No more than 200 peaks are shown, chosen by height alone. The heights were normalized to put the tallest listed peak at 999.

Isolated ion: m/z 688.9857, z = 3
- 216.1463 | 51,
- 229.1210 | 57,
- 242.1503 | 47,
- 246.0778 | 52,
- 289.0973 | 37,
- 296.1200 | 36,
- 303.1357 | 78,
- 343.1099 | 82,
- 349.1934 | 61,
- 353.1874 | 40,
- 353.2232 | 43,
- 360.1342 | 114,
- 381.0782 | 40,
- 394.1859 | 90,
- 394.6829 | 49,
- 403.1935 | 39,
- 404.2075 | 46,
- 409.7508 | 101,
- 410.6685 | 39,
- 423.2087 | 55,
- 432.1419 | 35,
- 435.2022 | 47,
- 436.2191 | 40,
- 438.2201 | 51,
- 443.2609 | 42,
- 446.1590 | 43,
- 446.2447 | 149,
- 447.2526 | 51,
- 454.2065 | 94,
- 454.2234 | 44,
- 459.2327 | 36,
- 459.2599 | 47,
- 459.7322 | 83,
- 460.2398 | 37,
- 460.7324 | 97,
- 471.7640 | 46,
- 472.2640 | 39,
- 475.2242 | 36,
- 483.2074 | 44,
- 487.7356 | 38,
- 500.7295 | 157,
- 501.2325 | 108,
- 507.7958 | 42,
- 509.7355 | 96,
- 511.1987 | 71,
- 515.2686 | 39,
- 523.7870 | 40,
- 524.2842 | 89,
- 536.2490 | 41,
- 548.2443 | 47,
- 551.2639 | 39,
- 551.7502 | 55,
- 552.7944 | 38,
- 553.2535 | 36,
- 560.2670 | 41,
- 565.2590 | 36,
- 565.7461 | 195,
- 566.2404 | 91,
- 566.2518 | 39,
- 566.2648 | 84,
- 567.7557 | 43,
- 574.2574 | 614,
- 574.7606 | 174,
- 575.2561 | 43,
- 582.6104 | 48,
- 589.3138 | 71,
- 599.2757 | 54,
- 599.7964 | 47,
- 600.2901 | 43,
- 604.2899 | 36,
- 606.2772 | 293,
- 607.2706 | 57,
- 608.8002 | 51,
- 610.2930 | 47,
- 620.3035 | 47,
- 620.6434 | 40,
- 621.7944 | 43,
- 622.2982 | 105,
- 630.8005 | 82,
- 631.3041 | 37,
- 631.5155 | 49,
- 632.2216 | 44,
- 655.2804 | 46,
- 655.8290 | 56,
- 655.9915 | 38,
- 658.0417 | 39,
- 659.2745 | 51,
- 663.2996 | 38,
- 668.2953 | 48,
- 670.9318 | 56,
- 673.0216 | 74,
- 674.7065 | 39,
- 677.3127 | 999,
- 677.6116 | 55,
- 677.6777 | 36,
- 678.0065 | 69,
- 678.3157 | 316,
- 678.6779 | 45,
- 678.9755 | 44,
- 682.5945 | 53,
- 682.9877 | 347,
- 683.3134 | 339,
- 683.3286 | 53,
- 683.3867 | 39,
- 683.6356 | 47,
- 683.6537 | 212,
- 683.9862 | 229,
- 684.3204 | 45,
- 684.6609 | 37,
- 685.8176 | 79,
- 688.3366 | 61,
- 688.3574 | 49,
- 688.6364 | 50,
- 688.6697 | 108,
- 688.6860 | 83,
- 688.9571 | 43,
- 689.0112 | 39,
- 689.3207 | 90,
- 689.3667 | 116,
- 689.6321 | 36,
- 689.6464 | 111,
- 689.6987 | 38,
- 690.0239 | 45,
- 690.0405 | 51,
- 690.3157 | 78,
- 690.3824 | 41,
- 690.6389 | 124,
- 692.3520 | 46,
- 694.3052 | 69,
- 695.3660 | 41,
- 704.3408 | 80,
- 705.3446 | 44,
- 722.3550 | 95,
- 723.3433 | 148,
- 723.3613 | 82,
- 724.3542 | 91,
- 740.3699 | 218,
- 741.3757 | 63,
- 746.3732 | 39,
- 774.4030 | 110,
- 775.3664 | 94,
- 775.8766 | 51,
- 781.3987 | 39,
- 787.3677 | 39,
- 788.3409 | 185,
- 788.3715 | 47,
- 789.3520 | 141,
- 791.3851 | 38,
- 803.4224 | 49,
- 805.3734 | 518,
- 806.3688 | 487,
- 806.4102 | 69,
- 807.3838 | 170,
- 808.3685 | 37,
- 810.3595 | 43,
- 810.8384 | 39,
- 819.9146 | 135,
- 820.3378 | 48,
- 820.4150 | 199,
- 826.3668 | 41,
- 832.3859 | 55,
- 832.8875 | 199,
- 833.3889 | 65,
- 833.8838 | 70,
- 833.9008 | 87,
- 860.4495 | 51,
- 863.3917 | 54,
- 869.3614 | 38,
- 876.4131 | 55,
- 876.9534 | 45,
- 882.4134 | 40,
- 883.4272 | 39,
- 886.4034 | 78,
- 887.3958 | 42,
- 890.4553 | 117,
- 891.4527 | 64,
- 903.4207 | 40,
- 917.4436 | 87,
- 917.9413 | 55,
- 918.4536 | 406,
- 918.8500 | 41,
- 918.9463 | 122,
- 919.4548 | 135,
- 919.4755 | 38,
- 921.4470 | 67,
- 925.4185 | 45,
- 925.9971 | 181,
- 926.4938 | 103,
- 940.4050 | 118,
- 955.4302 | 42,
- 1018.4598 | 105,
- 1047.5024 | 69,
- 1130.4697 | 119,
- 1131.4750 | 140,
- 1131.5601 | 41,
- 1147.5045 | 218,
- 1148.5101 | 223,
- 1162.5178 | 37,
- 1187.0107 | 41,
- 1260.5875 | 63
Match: no reliable match

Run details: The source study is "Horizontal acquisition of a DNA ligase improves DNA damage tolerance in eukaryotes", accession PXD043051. The material is from Adineta vaga. Sample details: material: whole animal soluble protein extract. Protein cleavage by trypsin. Measurements were performed with timsTOF Pro as the instrument.